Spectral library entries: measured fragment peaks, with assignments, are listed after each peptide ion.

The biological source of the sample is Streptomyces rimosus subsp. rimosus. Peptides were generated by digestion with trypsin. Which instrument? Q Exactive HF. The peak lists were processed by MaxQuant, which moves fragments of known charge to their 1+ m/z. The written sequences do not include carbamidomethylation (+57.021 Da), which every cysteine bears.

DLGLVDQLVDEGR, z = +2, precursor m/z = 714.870
- 157.134(13.9)
- 159.091(9.5)
- 171.113(17.5) internal-LG
- 173.129(13.5)
- 175.120(33.9) y1
- 177.103(10.0)
- 183.150(10.8)
- 185.129(16.9)
- 185.165(8.5)
- 197.129(8.7)
- 201.124(44.7) a2
- 211.145(11.0)
- 215.140(9.3)
- 229.119(27.6) b2
- 232.141(11.6) y2
- 243.135(9.6)
- 258.163(17.9)
- 276.167(23.1)
- 286.140(73.6) b3
- 288.204(34.8)
- 298.212(7.8)
- 302.136(14.8)
- 361.184(21.3) y3
- 371.229(11.0) a4
- 385.208(8.0) internal-GLVD
- 399.225(18.3) b4
- 476.210(17.1) y4
- 515.260(10.2)
- 531.293(23.3)
- 575.281(21.6) y5
- 602.327(32.5)
- 626.307(14.8)
- 666.323(24.2)
- 674.389(16.0)
- 686.425(9.7)
- 688.363(43.5) y6
- 731.369(15.5)
- 757.459(20.1)
- 773.457(19.2)
- 775.450(20.3)
- 799.397(11.8) y7-NH3
- 801.446(10.3)
- 805.393(7.8)
- 816.426(26.1) y7
- 818.406(17.7)
- 832.419(26.3)
- 870.408(7.8)
- 870.547(24.5)
- 876.427(19.8)
- 886.540(22.8)
- 931.452(100.0) y8
- 935.515(31.2) b9-H2O
- 969.621(9.9)
- 989.575(15.8)
- 1002.523(10.3)
- 1015.584(24.1)
- 1030.520(80.7) y9
- 1040.665(9.0)
- 1057.515(9.3)
- 1060.551(14.7)
- 1113.502(14.1)
- 1117.563(12.6)
- 1200.626(29.8) y11
- 1841.880(10.1)
Match confidence: near certain

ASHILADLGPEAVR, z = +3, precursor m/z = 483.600
- 101.072(5.3)
- 102.056(7.6) imm E
- 110.072(23.6) imm H
- 120.081(20.5)
- 127.087(15.8)
- 129.103(16.2)
- 130.066(4.7)
- 136.076(15.1)
- 143.118(11.5)
- 147.113(7.5)
- 155.082(24.8)
- 157.134(4.8)
- 158.093(4.4) y1-NH3
- 159.076(5.3) b2
- 159.091(4.7)
- 169.098(5.3)
- 169.134(42.1)
- 171.113(9.3)
- 171.150(5.6)
- 175.120(31.0) y1
- 185.093(6.4)
- 185.129(5.8)
- 185.166(4.4)
- 191.087(5.1)
- 197.129(22.3)
- 201.124(4.6)
- 213.087(23.0)
- 215.139(4.4)
- 251.151(6.4)
- 254.150(4.8)
- 268.165(13.5)
- 270.109(15.7)
- 274.188(4.9) y2
- 296.136(9.8) b3
- 321.156(11.1)
- 326.171(10.2)
- 345.225(9.9) y3
- 355.198(11.4)
- 367.162(19.4)
- 367.230(7.2)
- 383.190(4.6)
- 385.257(38.7)
- 409.221(7.1) b4
- 452.253(8.1)
- 456.257(4.6) y4-H2O
- 474.266(19.5) y4
- 480.248(5.1)
- 487.264(100.0)
- 522.308(5.8) b5
- 536.285(11.1)
- 556.299(4.5)
- 571.321(35.4) y5
- 599.354(6.6)
- 600.348(46.7)
- 628.343(9.7) y6
- 629.390(5.1)
- 698.423(7.7)
- 708.369(15.4) b7
- 715.364(15.6)
- 767.392(4.6)
- 769.460(40.0)
- 812.428(41.3)
- 868.537(5.9)
- 869.445(52.1)
Match confidence: near certain

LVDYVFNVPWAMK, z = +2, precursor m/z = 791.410
- 110.072(25.8)
- 120.081(47.1) imm F
- 129.103(14.8) y1-H2O
- 136.076(29.2) imm Y
- 143.118(13.1)
- 147.113(12.3) y1
- 159.091(21.5) imm W
- 171.113(11.1)
- 175.119(35.0)
- 185.165(53.3) a2
- 186.088(12.3)
- 201.124(13.8)
- 202.082(9.5)
- 205.098(27.9)
- 213.160(28.0) b2
- 229.119(14.7)
- 230.078(42.0)
- 251.103(15.2)
- 272.173(13.0)
- 276.134(10.7)
- 279.098(17.6)
- 301.115(13.3)
- 318.149(65.9)
- 328.186(43.6) b3
- 349.192(16.2) y3
- 355.176(25.1) internal-PWA
- 378.166(25.0) internal-VDY
- 430.156(11.3)
- 450.211(13.3)
- 457.191(15.0)
- 458.254(18.3)
- 463.258(11.9) a4
- 491.251(11.2) b4
- 504.318(16.9)
- 556.262(13.3)
- 563.298(15.3)
- 612.388(12.2)
- 632.324(100.0) y5
- 644.319(9.3)
- 676.383(12.4)
- 715.351(16.4)
- 731.393(11.6) y6
- 778.352(11.5)
- 841.453(39.0)
- 845.421(13.7)
- 893.494(9.6)
- 905.451(37.4)
- 945.444(18.0)
- 954.540(36.0)
- 992.504(38.4) y8
- 1018.535(30.3)
- 1067.627(9.9)
- 1073.641(9.4)
- 1075.557(10.9)
- 1131.624(11.5)
- 1154.664(13.2)
- 1212.614(9.6)
- 1215.717(13.6)
- 1218.653(12.6)
- 1265.672(16.0)
- 1314.786(12.5)
- 1369.673(11.8) y11
- 1690.791(9.4)
- 1759.808(21.9)
Match confidence: near certain